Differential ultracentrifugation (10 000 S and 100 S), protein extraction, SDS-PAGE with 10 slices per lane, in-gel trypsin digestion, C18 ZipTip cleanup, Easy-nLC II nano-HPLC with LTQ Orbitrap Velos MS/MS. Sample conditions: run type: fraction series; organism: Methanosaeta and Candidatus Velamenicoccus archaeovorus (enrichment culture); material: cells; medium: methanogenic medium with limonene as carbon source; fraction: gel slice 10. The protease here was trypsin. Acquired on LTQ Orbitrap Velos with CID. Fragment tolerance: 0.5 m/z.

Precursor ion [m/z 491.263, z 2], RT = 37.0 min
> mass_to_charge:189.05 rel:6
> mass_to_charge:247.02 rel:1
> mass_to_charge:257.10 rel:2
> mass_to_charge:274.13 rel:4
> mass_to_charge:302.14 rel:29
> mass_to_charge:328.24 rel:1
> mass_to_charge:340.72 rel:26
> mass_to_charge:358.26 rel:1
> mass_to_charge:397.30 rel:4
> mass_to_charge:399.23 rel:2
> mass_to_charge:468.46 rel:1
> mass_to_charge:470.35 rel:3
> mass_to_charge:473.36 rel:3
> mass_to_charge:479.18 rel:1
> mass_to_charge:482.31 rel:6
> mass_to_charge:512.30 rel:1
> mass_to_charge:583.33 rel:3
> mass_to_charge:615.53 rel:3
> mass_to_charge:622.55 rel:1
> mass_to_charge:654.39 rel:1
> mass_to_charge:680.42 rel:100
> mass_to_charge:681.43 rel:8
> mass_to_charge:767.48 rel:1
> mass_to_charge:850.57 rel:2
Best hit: MGIPIAATAH, high
Mods: none; Formula: C43H72N12O12S; Monoisotopic mass: 980.5113 Da; Intensity explained: 90%; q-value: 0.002; Observed mass: 980.511 Da
Ion assignments:
- 328.24: y3+
- 470.35: y5+
- 680.42: y7+
- 340.72: y7++
- 397.30: y8++
- 850.57: y9+
- 189.05: b2+
- 302.14: b3+
- 512.30: b5+
- 654.39: b7+
- 274.13: a3+
- 482.31: prec-H2O++
- 681.43: y7+ 13C